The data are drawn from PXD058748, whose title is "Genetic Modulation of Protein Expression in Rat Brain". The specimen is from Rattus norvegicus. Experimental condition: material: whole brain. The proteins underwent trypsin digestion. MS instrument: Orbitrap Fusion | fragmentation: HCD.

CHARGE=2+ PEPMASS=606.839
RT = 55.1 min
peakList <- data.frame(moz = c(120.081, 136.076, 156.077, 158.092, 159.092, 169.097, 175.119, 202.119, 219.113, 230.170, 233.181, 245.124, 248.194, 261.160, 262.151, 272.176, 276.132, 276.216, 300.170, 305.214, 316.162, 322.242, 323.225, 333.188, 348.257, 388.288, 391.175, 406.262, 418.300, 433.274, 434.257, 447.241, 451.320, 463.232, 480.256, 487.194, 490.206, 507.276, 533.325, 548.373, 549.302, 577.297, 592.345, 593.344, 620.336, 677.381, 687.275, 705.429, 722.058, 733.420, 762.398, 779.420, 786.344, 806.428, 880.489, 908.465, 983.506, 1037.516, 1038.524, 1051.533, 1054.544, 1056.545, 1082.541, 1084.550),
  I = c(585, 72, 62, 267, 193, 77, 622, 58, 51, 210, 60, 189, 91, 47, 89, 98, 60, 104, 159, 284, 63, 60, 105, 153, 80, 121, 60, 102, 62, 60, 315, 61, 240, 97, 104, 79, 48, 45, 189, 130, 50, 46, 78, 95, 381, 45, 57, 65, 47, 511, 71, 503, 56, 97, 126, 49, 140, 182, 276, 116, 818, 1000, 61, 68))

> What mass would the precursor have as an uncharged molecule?
A neutral mass of 1211.663 Da follows from (m/z − 1.00728) × 2.

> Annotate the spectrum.
y1 (175.119), y2 (262.151), y3 (333.188), y4 (480.256), y5 (593.344), y6 (779.420), b1 (434.257), b2 (620.336), b3 (733.420), b4 (880.489), y1-NH3 (158.092), y2-NH3 (245.124), y3-NH3 (316.162), y4-NH3 (463.232), y6-NH3 (762.398), a1 (406.262), a2 (592.345), a3 (705.429), int(FA) (219.113), int(LF) (261.160), int(WL-CO) (272.176), int(WL) (300.170), int(WLF) (447.241), imm. F (120.081), imm. W (159.092), cleaved tag (305.214)

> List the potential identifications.
1) (+304.21)-EWLFASR 99%

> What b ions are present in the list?
b1, b2, b3 and b4.